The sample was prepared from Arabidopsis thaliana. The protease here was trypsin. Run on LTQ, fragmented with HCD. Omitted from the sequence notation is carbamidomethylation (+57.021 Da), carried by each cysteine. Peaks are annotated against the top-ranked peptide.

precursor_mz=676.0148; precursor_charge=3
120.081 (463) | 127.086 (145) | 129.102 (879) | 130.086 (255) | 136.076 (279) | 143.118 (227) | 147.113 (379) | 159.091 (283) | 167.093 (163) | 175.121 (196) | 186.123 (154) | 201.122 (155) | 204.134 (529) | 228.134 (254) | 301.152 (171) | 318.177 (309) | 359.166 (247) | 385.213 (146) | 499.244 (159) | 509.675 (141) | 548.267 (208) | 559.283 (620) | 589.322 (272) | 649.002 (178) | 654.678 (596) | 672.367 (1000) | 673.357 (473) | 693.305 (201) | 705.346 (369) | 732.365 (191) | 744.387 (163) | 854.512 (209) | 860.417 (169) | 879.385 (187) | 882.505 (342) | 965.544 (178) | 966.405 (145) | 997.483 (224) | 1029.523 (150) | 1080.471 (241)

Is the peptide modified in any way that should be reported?
Yes, it has oxidation on M9.

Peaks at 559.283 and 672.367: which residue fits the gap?
The gap comes to 113.084. The residue that fits is leucine or isoleucine (L/I), residue mass 113.084.

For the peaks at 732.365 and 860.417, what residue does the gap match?
The separation is 128.052, consistent with glutamine (Q) at residue mass 128.059.

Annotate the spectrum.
{"147.113": "y1", "204.134": "y2", "318.177": "y3", "732.365": "y6", "860.417": "y7", "997.483": "y8", "499.244": "y8++", "559.283": "b5", "672.367": "b6", "385.213": "b7++", "882.505": "b8", "705.346": "b12++", "129.102": "y1-H2O", "130.086": "y1-NH3", "186.123": "y2-H2O", "301.152": "y3-NH3", "965.544": "b9-CH4SO", "854.512": "a8", "654.678": "p-CH4SO+++", "228.134": "int. LN", "159.091": "imm. W"}

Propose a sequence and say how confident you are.
RSVSELPIM[+15.9949]HQDWLNGK
Match probability: 90%